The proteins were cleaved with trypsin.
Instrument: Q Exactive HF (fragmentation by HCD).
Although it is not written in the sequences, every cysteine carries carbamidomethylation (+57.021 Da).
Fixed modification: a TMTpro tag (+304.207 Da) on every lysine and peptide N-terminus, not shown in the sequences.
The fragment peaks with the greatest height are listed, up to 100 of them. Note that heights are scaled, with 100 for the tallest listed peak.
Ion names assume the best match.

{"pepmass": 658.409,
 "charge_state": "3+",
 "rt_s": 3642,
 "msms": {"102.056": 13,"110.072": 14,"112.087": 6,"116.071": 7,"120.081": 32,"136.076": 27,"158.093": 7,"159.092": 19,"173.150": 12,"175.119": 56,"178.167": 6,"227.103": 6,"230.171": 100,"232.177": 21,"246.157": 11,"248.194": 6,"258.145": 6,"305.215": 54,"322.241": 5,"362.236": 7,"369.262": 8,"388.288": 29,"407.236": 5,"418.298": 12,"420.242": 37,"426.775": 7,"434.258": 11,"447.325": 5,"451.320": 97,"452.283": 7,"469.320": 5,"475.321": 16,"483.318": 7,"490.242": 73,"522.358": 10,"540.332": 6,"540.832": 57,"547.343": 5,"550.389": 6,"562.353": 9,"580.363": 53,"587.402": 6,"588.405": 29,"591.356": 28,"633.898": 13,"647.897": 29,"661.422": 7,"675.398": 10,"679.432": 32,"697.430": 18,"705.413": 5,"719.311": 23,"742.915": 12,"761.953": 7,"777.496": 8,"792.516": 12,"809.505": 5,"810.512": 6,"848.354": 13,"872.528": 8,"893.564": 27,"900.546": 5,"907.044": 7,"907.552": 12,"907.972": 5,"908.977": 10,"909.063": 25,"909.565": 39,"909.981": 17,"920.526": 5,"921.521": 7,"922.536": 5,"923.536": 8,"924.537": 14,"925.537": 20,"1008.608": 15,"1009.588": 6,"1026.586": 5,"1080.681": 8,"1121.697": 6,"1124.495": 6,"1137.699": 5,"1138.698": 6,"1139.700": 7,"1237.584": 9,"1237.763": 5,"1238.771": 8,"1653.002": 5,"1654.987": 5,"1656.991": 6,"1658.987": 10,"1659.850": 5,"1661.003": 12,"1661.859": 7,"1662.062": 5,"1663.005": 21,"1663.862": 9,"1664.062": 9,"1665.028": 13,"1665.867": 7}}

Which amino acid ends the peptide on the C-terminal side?
K (lysine).

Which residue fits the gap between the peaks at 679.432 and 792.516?
Difference 113.084, in line with leucine or isoleucine (L/I) (residue mass 113.084).

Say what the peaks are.
y1 (451.32) | y2 (580.36) | y3 (679.43) | y4 (792.52) | y5 (893.56) | y8^2 (777.50) | b1 (420.24) | b2^2 (426.78) | b3^2 (483.32) | b4^2 (540.83) | b5^2 (591.36) | b6^2 (647.90) | b7^2 (697.43) | b8^2 (761.95) | y2-H2O (562.35) | y3-H2O (661.42) | Imm-E (102.06) | intact tag (305.22)

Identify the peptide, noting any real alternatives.
DKLDTLVEK
Est. probability: 0.99